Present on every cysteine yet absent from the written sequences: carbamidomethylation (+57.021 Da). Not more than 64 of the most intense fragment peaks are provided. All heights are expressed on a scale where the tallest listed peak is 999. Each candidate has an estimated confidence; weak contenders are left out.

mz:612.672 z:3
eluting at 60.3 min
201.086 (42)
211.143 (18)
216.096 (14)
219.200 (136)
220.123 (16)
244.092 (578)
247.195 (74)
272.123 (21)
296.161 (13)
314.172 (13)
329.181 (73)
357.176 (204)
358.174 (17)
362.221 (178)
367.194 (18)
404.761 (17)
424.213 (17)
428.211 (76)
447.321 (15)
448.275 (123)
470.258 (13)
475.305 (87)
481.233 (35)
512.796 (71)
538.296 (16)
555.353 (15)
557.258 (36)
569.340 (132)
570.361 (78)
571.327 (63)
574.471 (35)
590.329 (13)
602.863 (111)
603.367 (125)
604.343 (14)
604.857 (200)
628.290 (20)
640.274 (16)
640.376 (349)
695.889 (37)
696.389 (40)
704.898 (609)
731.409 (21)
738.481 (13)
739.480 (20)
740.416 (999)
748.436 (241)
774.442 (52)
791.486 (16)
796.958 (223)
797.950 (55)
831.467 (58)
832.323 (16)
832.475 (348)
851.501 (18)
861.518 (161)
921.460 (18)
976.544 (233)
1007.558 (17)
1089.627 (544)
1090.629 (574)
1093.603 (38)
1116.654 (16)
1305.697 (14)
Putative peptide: [+43.0058]-EALAEAALESPRPALVR [secure, 99%]
PTMs: carbamylation on the N-terminus
Theoretical neutral mass: 1834.9901 Da
Intensity explained: 57%
Cleavages seen: 10 of 16
Precursor neutral mass: 1834.994 Da
Order not shown by the fragments: P11-R17
Explained peaks: 201.086 is int. AE, 216.096 is a2, 244.092 is b2, 272.123 is int. AEA, 296.161 is int. LAE-18, 314.172 is int. LAE, 329.181 is a3, 357.176 is b3, 404.761 is y7(2+), 428.211 is b4, 448.275 is y8(2+), 512.796 is y9(2+), 557.258 is b5, 569.340 is y10(2+), 604.857 is y11(2+), 628.290 is b6, 640.376 is y12(2+), 695.889 is y13-18(2+), 696.389 is y13-17(2+), 704.898 is y13(2+), 731.409 is y14-18(2+), 740.416 is y14(2+), 791.486 is y7-17, 796.958 is y15(2+), 832.475 is y16(2+), 1007.558 is y9-17

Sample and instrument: Species sampled: Homo sapiens. The protein sample was treated with trypsin for digestion. Fragmentation was carried out by HCD.